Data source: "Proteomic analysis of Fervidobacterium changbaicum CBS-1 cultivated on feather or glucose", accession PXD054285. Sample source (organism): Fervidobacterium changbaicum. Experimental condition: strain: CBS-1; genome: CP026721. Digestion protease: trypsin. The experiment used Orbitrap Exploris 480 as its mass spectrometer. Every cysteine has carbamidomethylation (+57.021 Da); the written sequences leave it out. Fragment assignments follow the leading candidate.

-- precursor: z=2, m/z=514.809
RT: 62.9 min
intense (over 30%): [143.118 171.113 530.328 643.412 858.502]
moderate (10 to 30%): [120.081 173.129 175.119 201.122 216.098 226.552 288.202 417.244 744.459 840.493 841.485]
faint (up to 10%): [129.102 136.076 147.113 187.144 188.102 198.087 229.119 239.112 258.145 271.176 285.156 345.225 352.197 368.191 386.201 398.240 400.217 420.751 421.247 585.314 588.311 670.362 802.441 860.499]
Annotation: y1 = 175.119, y2 = 288.202, y3 = 417.244, y4 = 530.328, y5 = 643.412, y6 = 744.459, y7 = 858.502, b2 = 171.113, b3 = 285.156, b4 = 386.201, y2-17 = 271.176, y3-17 = 400.217, y7-18 = 840.493, y7-18^2 = 420.751, b4-18 = 368.191, a2 = 143.118, int NT-28 = 188.102, int NT-18 = 198.087, int NT = 216.098
First choice: AVNTLLEIR
Est. probability: 0.99
Calculated mass: 1027.6026 Da; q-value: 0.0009; From protein: Carboxymuconolactone decarboxylase family protein (CBS1_00635, A0ABX5QPK6); Position in protein: 108-116; Neutral mass: 1027.603 Da; Order not fixed by the main ion series: A1-V2